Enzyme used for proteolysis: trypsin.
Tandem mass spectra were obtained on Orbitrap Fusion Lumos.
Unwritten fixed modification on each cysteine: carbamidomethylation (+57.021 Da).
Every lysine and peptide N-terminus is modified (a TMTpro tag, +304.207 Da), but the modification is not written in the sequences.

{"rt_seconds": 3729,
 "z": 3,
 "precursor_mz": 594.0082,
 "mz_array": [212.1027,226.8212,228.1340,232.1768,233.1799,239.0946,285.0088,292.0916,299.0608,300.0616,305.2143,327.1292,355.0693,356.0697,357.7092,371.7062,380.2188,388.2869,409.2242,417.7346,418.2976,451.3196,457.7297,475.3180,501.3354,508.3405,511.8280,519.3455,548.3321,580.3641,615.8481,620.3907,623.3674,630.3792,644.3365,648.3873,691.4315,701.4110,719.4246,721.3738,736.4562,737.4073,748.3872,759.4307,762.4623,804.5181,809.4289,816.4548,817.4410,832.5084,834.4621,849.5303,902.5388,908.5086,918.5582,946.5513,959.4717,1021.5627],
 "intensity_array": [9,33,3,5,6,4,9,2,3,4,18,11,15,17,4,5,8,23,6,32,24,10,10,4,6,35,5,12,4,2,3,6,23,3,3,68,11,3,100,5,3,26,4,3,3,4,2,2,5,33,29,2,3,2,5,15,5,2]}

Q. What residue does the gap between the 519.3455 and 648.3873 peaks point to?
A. Delta = 129.0418; match: glutamate (E) (residue mass 129.0426).

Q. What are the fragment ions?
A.
| m/z | ion |
|---|---|
| 212.1027 | internal NP |
| 228.1340 | internal LN |
| 305.2143 | intact tag |
| 327.1292 | internal PND |
| 409.2242 | y5-NH3++ |
| 417.7346 | y5++ |
| 418.2976 | b1+ |
| 501.3354 | b2-H2O+ |
| 508.3405 | y2+ |
| 519.3455 | b2+ |
| 548.3321 | internal DK |
| 620.3907 | a3+ |
| 623.3674 | y3+ |
| 630.3792 | b3-H2O+ |
| 648.3873 | b3+ |
| 691.4315 | a4+ |
| 701.4110 | b4-H2O+ |
| 719.4246 | b4+ |
| 737.4073 | y4+ |
| 759.4307 | internal PNDK |
| 804.5181 | a5+ |
| 816.4548 | y5-H2O+ |
| 817.4410 | y5-NH3+ |
| 832.5084 | b5+ |
| 834.4621 | y5+ |
| 918.5582 | a6+ |
| 946.5513 | b6+ |

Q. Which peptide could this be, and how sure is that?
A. LTEALNPNDKG, very high

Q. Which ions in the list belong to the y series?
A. y2, y3, y4 and y5.

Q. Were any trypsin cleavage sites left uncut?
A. Missed after K10; count 1.

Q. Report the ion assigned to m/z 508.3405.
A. Peak m/z 508.3405 -> y2+: the last 2 residues (KG), charge 1+.